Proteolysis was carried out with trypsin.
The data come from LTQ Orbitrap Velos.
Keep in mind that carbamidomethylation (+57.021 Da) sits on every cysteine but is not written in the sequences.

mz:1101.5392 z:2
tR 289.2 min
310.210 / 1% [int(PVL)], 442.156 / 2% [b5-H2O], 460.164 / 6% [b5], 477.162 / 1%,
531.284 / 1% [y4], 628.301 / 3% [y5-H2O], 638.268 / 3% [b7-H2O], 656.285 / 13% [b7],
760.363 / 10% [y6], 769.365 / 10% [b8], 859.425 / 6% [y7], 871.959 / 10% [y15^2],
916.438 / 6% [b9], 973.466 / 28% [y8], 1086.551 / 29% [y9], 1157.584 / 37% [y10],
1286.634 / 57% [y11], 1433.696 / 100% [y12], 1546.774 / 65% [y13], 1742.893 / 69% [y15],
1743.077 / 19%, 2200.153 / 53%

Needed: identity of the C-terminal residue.
Residue: arginine (R).

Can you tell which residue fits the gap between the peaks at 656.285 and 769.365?
For a gap of 113.080, the match is leucine or isoleucine (L/I), with residue mass 113.084.

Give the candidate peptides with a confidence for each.
TGDADPVLFEALNVNDDLQR
ID confidence: confident

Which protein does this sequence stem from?
VHS domain-containing protein (LOC112288537, A0A2K1L8Y9), residues 287 to 306.